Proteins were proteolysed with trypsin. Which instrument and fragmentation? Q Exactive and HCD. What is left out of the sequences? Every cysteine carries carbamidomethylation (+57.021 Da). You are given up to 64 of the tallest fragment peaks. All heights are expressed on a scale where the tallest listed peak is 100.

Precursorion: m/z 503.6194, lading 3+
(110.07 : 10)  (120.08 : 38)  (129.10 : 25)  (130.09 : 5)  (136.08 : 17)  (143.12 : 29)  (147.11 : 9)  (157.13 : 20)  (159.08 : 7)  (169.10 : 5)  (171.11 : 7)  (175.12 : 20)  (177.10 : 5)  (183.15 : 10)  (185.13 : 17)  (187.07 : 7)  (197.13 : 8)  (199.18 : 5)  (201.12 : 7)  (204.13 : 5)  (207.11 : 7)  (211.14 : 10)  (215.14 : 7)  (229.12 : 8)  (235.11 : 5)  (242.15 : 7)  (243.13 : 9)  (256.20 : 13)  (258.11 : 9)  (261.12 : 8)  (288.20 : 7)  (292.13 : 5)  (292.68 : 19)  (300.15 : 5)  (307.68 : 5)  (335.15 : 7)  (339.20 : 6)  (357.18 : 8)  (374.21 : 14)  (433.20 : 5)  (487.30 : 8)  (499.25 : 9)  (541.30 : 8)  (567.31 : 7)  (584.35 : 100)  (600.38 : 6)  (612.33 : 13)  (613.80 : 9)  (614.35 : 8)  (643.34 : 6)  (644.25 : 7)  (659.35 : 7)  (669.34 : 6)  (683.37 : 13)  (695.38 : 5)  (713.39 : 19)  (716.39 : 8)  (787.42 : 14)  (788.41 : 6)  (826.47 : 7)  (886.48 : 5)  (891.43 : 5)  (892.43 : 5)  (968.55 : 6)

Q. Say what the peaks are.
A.
157.13	a(2)
175.12	y(1)
185.13	b(2)
242.15	int AAV
258.11	int ADA
292.68	y(5) 2+
300.15	b(3)
339.20	int PIQ
357.18	int DAAV
374.21	y(3)
487.30	y(4)
541.30	b(6)
584.35	y(5)
612.33	b(7)
683.37	b(8)
695.38	y(6)-H2O
713.39	y(6)
826.47	y(7)
968.55	y(9)

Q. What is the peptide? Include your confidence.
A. LADAAVAALEPIQAR (confidence 99%)